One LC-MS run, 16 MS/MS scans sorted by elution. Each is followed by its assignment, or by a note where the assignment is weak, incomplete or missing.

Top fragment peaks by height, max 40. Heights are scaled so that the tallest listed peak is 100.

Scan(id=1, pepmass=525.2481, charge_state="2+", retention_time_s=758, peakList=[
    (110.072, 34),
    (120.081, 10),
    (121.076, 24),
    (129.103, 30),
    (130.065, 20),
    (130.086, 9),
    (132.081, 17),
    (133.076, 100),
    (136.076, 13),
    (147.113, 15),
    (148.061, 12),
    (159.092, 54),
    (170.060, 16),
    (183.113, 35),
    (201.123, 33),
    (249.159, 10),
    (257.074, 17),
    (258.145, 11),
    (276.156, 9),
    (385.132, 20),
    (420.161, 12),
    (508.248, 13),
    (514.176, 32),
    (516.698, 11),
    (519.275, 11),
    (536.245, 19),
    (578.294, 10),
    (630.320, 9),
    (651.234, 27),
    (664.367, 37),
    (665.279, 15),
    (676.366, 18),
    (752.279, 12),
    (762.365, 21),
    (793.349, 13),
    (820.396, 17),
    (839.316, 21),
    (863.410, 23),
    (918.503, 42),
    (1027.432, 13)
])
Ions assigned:
147.11	y1
276.16	y2
519.28	y5
762.37	y7
863.41	y8
129.10	y1-H2O
130.09	y1-NH3
258.15	y2-H2O
159.09	imm. W
Possible identities:
1. WTDQSGVEK - 99%
Elemental formula: C45H68N12O17; Precursor mass error: -0.8 ppm; Matched intensity: 21%; Stretches of unproven order: D3-Q4, S5-V7

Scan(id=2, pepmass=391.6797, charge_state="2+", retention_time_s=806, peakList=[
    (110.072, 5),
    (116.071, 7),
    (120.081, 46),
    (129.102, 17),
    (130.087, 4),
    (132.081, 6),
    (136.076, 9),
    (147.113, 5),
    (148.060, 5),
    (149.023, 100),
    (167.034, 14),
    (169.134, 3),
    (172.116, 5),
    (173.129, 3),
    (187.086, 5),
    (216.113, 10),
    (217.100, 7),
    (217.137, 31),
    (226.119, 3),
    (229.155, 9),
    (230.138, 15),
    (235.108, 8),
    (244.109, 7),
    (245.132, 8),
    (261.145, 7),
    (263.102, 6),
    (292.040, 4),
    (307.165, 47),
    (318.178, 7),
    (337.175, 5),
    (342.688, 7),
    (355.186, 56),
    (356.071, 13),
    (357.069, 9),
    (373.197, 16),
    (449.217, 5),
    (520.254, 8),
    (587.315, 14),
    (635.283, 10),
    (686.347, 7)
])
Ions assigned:
147.11	y1
318.18	y3
449.22	y4
520.25	y5
635.28	y6
263.10	b2
129.10	y1-H2O
130.09	y1-NH3
235.11	a2
120.08	imm. F
Possible identities:
1. FDAMGNK - 99%
Elemental formula: C33H51N9O11S; Precursor mass error: +2.5 ppm; Matched intensity: 21%; Stretches of unproven order: G5-N6

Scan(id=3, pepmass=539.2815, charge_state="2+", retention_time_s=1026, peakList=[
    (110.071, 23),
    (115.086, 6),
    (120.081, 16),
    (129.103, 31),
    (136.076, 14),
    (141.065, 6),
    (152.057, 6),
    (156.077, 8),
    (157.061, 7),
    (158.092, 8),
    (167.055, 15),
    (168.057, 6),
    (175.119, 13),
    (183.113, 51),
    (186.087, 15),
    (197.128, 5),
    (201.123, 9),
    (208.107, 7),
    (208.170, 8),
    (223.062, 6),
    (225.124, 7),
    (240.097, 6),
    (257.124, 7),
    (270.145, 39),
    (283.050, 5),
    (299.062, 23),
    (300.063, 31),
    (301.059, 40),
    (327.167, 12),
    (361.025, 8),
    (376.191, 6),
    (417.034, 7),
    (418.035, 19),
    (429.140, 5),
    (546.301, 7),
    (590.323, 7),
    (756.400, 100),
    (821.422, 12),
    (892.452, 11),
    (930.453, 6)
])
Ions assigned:
175.12	y1
546.30	y5
821.42	y7
892.45	y8
186.09	b2
257.12	b3
240.10	b3-NH3
158.09	a2
120.08	imm. F
Possible identities:
1. NAAFQNAVSR - 90%
Elemental formula: C45H72N16O15; Precursor mass error: +11.3 ppm; Matched intensity: 15%; Stretches of unproven order: N1-A2, F4-Q5, N6-S9

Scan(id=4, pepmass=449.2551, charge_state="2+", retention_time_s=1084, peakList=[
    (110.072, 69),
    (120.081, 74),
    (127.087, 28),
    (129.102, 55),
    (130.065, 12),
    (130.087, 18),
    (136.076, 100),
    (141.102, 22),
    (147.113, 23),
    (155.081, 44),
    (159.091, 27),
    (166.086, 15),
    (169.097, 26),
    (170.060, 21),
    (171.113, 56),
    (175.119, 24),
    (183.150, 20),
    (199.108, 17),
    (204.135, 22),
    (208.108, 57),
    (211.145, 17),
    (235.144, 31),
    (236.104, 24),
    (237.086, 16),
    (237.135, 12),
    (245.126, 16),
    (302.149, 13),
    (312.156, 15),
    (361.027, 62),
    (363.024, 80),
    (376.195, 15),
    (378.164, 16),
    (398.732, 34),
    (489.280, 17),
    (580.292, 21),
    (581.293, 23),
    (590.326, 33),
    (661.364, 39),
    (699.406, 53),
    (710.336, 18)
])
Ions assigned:
147.11	y1
699.41	y6
398.73	y7 2+
199.11	b2
129.10	y1-H2O
130.09	y1-NH3
171.11	a2
Possible identities:
1. TPPVDLQK - 90%
Elemental formula: C40H68N10O13; Precursor mass error: -1.2 ppm; Matched intensity: 20%; Stretches of unproven order: P3-Q7

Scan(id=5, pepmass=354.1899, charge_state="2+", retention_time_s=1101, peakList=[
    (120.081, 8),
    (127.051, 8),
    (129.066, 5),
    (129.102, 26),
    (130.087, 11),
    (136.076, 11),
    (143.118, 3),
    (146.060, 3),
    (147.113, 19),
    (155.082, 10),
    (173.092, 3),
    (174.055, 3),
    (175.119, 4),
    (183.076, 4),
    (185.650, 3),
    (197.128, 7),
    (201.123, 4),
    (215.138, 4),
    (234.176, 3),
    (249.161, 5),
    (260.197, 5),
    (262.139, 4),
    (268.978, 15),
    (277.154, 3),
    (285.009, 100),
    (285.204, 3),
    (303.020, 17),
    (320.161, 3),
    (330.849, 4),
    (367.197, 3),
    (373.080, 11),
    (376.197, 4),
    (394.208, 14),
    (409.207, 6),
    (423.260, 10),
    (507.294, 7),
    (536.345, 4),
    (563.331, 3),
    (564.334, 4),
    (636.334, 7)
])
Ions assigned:
147.11	y1
262.14	y2
409.21	y3
636.33	y6
129.07	b2
129.10	y1-H2O
130.09	y1-NH3
120.08	imm. F
Possible identities:
1. AGGIFDK - 98%
Elemental formula: C32H50N8O10; Precursor mass error: +0.4 ppm; Matched intensity: 23%; Stretches of unproven order: G3-I4

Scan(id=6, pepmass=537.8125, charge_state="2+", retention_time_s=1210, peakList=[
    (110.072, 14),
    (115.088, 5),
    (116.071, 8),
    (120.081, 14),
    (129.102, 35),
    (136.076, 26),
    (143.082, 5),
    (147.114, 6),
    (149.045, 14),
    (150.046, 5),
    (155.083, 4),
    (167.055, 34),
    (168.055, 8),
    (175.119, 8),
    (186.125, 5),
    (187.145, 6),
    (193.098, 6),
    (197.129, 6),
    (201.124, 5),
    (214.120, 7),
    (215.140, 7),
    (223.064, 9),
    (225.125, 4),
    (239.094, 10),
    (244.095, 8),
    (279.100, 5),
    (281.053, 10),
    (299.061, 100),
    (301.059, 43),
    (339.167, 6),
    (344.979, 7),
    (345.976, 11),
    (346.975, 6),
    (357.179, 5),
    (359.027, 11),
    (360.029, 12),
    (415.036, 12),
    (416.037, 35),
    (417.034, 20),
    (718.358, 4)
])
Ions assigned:
147.11	y1
215.14	b2
129.10	y1-H2O
197.13	b2-H2O
187.15	a2
Possible identities:
1. ITLQQGVSTK - 60%
2. none of these - 40%

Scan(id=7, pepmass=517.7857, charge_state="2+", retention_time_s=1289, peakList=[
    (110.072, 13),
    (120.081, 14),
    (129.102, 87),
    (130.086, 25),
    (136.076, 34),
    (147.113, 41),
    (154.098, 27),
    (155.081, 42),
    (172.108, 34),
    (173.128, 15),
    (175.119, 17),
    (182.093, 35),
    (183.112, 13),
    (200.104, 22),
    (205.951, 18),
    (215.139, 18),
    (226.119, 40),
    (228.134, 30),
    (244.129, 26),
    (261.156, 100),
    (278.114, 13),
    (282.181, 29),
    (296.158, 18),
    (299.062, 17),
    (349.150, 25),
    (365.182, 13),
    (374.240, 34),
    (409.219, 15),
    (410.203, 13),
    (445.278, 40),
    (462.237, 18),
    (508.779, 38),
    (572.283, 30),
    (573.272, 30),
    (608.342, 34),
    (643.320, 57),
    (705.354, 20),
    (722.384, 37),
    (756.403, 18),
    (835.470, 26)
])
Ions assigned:
147.11	y1
261.16	y2
374.24	y3
445.28	y4
608.34	y5
722.38	y6
835.47	y7
200.10	b2
129.10	y1-H2O
130.09	y1-NH3
244.13	y2-NH3
705.35	y6-NH3
182.09	b2-H2O
296.16	b3-NH3
409.22	b4-H2O
410.20	b4-NH3
572.28	b5-H2O
573.27	b5-NH3
643.32	b6-H2O
756.40	b7-H2O
172.11	a2
508.78	precursor-H2O 2+
228.13	int(LN)
278.11	int(NY)
349.15	int(NYA)
462.24	int(ALNY)
136.08	imm. Y
Possible identities:
1. QALNYAINK - 99%
Elemental formula: C46H75N13O14; Precursor mass error: +1.2 ppm; Matched intensity: 76%; Stretches of unproven order: Q1-A2

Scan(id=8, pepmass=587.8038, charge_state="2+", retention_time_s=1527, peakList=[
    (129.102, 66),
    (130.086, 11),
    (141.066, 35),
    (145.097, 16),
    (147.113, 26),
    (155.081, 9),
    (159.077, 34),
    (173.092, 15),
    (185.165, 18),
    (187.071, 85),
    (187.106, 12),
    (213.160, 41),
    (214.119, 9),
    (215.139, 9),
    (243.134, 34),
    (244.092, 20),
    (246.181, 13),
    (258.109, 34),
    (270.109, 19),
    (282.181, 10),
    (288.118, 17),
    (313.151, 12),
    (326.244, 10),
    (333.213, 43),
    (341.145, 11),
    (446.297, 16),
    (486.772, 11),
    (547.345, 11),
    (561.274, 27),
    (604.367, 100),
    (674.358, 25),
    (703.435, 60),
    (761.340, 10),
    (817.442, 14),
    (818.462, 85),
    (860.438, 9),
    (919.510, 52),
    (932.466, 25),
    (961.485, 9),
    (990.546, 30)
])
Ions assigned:
561.27	y6
674.36	y7
860.44	y8
961.49	y9
214.12	b2
Possible identities:
1. VNTWLGNSAGR - 90%
Elemental formula: C50H79N17O16; Precursor mass error: +3.4 ppm; Matched intensity: 7%; Stretches of unproven order: V1-N2, G6-R11

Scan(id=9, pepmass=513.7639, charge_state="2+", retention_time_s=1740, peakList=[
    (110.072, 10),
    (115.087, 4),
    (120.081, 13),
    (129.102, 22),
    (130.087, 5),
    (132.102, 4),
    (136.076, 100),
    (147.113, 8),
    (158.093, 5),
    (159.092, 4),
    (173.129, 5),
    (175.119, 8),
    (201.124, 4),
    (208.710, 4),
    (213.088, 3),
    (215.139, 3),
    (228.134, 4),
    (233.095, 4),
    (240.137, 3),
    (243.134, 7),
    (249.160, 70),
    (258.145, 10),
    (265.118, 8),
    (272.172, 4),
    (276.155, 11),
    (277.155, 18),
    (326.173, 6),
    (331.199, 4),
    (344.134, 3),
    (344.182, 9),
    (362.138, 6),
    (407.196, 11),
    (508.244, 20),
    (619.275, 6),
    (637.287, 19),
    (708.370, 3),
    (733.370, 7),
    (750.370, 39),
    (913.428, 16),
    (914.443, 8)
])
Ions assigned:
147.11	y1
276.16	y2
407.20	y3
508.24	y4
637.29	y5
750.37	y6
913.43	y7
277.16	b2
129.10	y1-H2O
130.09	y1-NH3
258.15	y2-H2O
619.28	y5-H2O
249.16	a2
215.14	int(IE-CO)
233.10	int(TM)
243.13	int(IE)
326.17	int(IET-H2O)
344.18	int(IET)
362.14	int(ETM)
136.08	imm. Y
Possible identities:
1. LYIETMEK - 99%
Elemental formula: C46H75N9O15S; Precursor mass error: +2.8 ppm; Matched intensity: 78%; Stretches of unproven order: none

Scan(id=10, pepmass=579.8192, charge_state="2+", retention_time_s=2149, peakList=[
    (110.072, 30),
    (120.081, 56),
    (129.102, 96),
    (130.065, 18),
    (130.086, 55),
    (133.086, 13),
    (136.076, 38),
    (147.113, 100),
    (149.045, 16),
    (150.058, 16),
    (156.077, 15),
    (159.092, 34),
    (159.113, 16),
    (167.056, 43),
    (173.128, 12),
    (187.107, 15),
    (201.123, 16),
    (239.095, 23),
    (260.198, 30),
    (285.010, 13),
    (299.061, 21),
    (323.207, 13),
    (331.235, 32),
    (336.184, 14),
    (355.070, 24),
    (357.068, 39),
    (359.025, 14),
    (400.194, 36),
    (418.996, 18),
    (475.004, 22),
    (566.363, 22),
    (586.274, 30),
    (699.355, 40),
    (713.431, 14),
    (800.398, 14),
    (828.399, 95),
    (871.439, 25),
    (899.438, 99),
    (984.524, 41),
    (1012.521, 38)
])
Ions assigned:
147.11	y1
260.20	y2
331.24	y3
400.19	b3
586.27	b4
699.36	b5
828.40	b6
899.44	b7
1012.52	b8
129.10	y1-H2O
130.09	y1-NH3
984.52	y8-H2O
871.44	a7
159.09	imm. W
Possible identities:
1. RQDWLEALK - 99%
Elemental formula: C52H83N15O15; Precursor mass error: +3.9 ppm; Matched intensity: 57%; Stretches of unproven order: R1-D3

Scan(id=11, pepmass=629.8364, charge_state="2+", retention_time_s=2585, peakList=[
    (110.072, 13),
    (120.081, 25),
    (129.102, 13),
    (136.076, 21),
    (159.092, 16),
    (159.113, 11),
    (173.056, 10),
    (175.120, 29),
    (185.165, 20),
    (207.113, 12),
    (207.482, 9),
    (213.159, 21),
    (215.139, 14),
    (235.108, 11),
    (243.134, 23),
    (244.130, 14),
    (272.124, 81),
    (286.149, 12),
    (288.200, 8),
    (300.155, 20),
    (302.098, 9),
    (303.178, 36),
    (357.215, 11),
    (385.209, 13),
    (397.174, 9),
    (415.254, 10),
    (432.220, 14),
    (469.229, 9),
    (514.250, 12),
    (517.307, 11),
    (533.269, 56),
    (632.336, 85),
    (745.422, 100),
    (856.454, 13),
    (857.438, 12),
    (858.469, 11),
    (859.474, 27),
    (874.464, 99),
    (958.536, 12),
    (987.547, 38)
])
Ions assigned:
175.12	y1
303.18	y2
432.22	y3
533.27	y4
632.34	y5
745.42	y6
874.46	y7
987.55	y8
173.06	b2
272.12	b3
385.21	b4
514.25	b5
286.15	y2-NH3
856.45	y7-H2O
857.44	y7-NH3
244.13	a3
357.22	a4
185.17	int(VL-CO)
213.16	int(VL)
215.14	int(LE-CO)
243.13	int(LE)
Possible identities:
1. GDVLEIVTEQR - 99%
Elemental formula: C53H91N15O20; Precursor mass error: +1.4 ppm; Matched intensity: 74%; Stretches of unproven order: G1-D2

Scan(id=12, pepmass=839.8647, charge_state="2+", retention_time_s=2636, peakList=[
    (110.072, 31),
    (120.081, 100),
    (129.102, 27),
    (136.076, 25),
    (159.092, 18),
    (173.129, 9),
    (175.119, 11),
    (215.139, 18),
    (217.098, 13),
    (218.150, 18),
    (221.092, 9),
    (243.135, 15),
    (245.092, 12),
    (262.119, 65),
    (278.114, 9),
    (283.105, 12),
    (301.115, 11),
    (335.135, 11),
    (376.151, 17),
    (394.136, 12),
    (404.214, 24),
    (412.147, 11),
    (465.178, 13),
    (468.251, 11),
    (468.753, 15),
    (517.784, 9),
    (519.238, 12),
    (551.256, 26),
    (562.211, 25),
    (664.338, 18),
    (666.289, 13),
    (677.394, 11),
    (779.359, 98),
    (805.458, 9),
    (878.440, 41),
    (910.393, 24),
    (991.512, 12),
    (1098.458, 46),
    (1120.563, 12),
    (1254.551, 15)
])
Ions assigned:
218.15	y2
404.21	y4
519.24	y5
779.36	y7
910.39	y8
1098.46	y10
1254.55	y12
262.12	b2
129.10	y1-H2O
245.09	b2-NH3
465.18	b4-NH3
221.09	int(YG)
278.11	int(NY)
335.14	int(NYG)
376.15	int(PYD)
562.21	int(PYDAD)
120.08	imm. F
136.08	imm. Y
Possible identities:
1. FNYGVGMMPYDADAK - 99%
Elemental formula: C75H107N17O23S2; Precursor mass error: -1.1 ppm; Matched intensity: 62%; Stretches of unproven order: F1-N2, G4-V5, G6-M7, P9-Y10, A12-D13, A14-K15

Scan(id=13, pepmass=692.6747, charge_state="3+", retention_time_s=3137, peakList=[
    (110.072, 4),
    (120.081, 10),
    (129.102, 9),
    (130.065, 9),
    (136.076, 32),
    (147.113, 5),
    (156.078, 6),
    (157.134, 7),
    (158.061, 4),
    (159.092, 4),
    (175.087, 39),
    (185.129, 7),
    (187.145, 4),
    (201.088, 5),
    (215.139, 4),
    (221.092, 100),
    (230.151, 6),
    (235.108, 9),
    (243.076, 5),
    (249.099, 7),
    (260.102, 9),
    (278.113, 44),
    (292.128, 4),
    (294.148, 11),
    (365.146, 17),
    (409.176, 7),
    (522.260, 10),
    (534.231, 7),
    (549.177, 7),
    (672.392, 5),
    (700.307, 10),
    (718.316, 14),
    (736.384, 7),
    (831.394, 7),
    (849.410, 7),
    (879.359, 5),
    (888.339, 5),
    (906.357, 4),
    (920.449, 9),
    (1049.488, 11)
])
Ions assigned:
147.11	y1
294.15	y2
409.18	y3
522.26	y4
736.38	y6
249.10	b2
534.23	b5
849.41	b8
920.45	b9
1049.49	b10
129.10	y1-H2O
230.15	y2-CH4SO
672.39	y6-CH4SO
718.32	b7-H2O
831.39	b8-H2O
110.07	imm. H
136.08	imm. Y
Possible identities:
1. [-17.0265]-QHIGDTTLAEYQTIIDM[+15.9949]K - 99%
Elemental formula: C90H142N22O32S; Precursor mass error: +6.8 ppm; Matched intensity: 33%; Stretches of unproven order: Q1-H2, I3-D5, T6-L8, Y11-Q12, T13-I14

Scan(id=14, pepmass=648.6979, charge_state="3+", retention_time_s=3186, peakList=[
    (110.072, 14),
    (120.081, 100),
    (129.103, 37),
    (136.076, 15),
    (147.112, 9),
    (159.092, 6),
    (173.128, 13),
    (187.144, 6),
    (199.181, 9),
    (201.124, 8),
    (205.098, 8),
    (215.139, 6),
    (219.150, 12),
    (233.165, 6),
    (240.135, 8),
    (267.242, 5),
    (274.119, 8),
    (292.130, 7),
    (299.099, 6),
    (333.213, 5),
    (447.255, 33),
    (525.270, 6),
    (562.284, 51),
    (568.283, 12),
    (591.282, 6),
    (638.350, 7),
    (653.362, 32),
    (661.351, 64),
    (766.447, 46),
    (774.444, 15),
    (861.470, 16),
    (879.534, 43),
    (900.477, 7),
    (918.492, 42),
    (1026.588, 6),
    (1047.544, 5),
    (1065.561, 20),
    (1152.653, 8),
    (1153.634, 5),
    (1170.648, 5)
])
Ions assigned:
147.11	y1
333.21	y3
447.26	y5
562.28	y6
661.35	y7
774.44	y8
861.47	y9
918.49	y10
1065.56	y11
653.36	b6
766.45	b7
879.53	b8
1026.59	b9
1170.65	b11
129.10	y1-H2O
900.48	y10-H2O
1047.54	y11-H2O
1152.65	b11-H2O
1153.63	b11-NH3
173.13	int(SL-CO)
201.12	int(SL)
205.10	int(FG)
274.12	int(FGS-H2O)
292.13	int(FGS)
525.27	int(PLANE)
638.35	int(PLANEL)
120.08	imm. F
Possible identities:
1. KPLANELLFGSLVDGGSVK - 99%
Elemental formula: C88H146N22O27; Precursor mass error: -0.5 ppm; Matched intensity: 85%; Stretches of unproven order: K1-E6, S17-V18

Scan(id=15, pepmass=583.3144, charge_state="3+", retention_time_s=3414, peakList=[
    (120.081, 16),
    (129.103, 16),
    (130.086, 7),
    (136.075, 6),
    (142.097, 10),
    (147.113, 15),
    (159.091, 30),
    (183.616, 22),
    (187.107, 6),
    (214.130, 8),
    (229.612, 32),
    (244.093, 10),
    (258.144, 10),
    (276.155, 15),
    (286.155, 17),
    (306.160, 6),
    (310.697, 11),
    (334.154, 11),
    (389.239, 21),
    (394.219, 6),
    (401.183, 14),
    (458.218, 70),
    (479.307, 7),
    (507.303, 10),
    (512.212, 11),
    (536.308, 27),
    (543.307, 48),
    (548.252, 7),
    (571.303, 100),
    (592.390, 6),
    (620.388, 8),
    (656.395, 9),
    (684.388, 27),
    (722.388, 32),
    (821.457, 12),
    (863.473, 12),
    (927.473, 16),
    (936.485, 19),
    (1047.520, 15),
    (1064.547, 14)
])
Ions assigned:
147.11	y1
276.16	y2
389.24	y3
536.31	y4
722.39	y5
821.46	y6
936.49	y7
1064.55	y8
214.13	b2
458.22	b4
229.61	b4 2+
571.30	b5
286.16	b5 2+
684.39	b6
927.47	b8
129.10	y1-H2O
130.09	y1-NH3
258.14	y2-H2O
1047.52	y8-NH3
394.22	b4-CH4SO
507.30	b5-CH4SO
620.39	b6-CH4SO
863.47	b8-CH4SO
543.31	a5
656.40	a6
244.09	int(QD)
306.16	int(WF-CO)
334.15	int(WF)
401.18	int(DVW)
548.25	int(DVWF)
120.08	imm. F
159.09	imm. W
Possible identities:
1. RGPM[+15.9949]LLQDVWFLEK - 99%
Elemental formula: C81H126N20O21S; Precursor mass error: +4.9 ppm; Matched intensity: 89%; Stretches of unproven order: R1-G2, P3-M4

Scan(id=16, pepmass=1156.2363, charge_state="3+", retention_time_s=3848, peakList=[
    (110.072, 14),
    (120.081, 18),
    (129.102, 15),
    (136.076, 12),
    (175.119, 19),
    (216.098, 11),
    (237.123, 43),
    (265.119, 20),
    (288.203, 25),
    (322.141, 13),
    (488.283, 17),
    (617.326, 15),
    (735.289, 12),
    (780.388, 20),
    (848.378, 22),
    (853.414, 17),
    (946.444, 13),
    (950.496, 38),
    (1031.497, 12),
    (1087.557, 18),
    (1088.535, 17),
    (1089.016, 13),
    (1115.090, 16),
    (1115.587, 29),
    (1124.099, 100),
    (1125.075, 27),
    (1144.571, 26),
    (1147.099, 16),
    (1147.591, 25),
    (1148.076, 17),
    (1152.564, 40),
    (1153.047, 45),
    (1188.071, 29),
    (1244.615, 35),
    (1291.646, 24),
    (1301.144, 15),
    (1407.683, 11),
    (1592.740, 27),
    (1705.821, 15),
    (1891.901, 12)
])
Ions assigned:
175.12	y1
288.20	y2
488.28	y4
617.33	y5
780.39	y6
950.50	y8
1087.56	y9
1144.57	y10
1592.74	y14
1705.82	y15
853.41	y15 2+
1891.90	y17
946.44	y17 2+
1031.50	y19 2+
1088.54	y20 2+
1152.56	y22 2+
1188.07	y23 2+
1244.62	y24 2+
1301.14	y25 2+
265.12	b2
322.14	b3
1291.65	b13
735.29	b7-H2O
848.38	b8-H2O
237.12	a2
216.10	int(SQ)
110.07	imm. H
120.08	imm. F
136.08	imm. Y
Possible identities:
1. TYGSQSELILAGANGLADLGEDFGHGLYEAELR - 99%
Elemental formula: C152H232N40O53; Precursor mass error: +5.3 ppm; Matched intensity: 66%; Stretches of unproven order: T1-Y2, S4-L8, G12-A13, G15-L16, A17-D18, G20-F23, G26-L27, A30-E31

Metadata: Digestion was done with trypsin. Fragmentation was carried out by HCD, with Q Exactive as the instrument.